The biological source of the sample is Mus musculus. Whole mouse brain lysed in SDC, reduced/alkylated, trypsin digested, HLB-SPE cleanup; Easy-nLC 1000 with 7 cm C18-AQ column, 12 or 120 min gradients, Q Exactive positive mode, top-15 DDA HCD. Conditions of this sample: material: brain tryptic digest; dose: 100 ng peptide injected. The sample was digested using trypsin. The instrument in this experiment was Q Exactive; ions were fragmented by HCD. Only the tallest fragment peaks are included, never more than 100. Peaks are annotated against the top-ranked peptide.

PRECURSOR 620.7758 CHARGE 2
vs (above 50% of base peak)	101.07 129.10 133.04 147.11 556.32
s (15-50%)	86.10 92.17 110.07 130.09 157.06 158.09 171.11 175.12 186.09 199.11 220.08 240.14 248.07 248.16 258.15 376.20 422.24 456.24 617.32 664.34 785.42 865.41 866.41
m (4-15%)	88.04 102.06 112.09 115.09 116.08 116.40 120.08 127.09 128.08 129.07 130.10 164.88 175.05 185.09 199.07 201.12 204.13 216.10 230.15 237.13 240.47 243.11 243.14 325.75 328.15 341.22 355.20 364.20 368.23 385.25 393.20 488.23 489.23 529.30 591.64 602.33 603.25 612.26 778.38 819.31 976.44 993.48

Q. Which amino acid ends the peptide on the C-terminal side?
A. Lysine (K)

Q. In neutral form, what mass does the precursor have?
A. 1239.537 Da, which is the difference m/z − 1.00728 multiplied by 2.

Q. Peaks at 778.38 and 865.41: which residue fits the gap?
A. That is a gap of 87.03, so it matches serine (S) (residue mass 87.03).

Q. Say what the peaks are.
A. imm(Q) (101.07); imm(F) (120.08); y(1)-H2O+ (129.10); y(1)-NH3+ (130.09); a(1)+ (133.04); y(1)+ (147.11); a(2)+ (220.08); b(2)+ (248.07); y(2)-NH3+ (258.15); y(3)+ (422.24); y(8)-H2O++ (488.23); precursor-NH3++ (612.26); y(5)+ (664.34); y(6)+ (778.38); b(7)+ (819.31); y(7)+ (865.41); y(8)-NH3+ (976.44); y(8)+ (993.48)

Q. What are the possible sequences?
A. C[Carbamidomethyl]SQSNNQFQK
Conf.: confident, 99%
Other candidates: nothing close

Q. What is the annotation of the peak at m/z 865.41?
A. The peak at m/z 865.41 is y(7)+: the last 7 residues (SNNQFQK), charge 1+.

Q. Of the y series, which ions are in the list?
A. y1, y3, y5, y6, y7 and y8.

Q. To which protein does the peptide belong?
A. Active breakpoint cluster region-related protein (Abr, Q5SSL4), residues 201 to 210.